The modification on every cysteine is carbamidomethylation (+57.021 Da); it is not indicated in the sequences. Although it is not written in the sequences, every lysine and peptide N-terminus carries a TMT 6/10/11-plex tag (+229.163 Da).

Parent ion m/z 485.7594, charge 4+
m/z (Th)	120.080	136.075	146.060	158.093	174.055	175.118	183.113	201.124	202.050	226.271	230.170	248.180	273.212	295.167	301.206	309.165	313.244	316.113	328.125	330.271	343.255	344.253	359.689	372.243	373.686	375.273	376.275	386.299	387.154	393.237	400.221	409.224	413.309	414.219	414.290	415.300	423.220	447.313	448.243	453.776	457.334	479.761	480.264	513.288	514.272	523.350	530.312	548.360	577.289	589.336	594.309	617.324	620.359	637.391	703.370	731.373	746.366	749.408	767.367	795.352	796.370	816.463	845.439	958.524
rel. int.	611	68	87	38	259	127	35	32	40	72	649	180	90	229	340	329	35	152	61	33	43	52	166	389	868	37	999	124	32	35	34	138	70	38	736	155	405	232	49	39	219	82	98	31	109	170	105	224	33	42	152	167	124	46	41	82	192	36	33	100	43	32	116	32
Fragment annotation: y1 376.275, y2 523.350, y3 637.391, y5^2 448.243, b1 393.237, b2 480.264, b3 617.324, b3^2 309.165, b4 746.366, b4^2 373.686, b5 845.439, b5^2 423.220, b6 958.524, b6^2 479.761, y3-NH3 620.359, y4-NH3 749.408, b5-H2O^2 414.219, b7-H2O^2 514.272, a3 589.336, int. LS-H2O 183.113, int. LS 201.124, Imm-F 120.080, Imm-Y 136.075, intact tag 230.170
Proposed peptide: YSHEVLSEENFK (99%)
Mods: only the fixed ones
Molecular formula: C82[13C]8H136N18[15N]2O27
Calculated mass: 1939.0093 Da
Explained intensity: 51%
Cleavages seen: 10 of 11
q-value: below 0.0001
Protein match: Zinc finger CCCH-type antiviral protein 1 (ZC3HAV1, Q7Z2W4)
Residues: 108-119
Organism: Homo sapiens
Observed mass: 1939.008 Da

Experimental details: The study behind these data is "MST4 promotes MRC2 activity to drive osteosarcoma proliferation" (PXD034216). The sample derives from Homo sapiens. Cell pellets lysed in SDT buffer, FASP trypsin digestion, TMT 6-plex labelling, high-pH reverse-phase fractionation, nanoLC C18 separation, Orbitrap data-dependent top10 HCD acquisition in positive mode. Conditions of this sample: strain: SaOS-2; material: osteosarcoma cells; tmt mix: MST4 overexpression and empty vector control, three replicates each. Proteins were digested with trypsin. Precursors were fragmented using HCD; instrument: Orbitrap Fusion.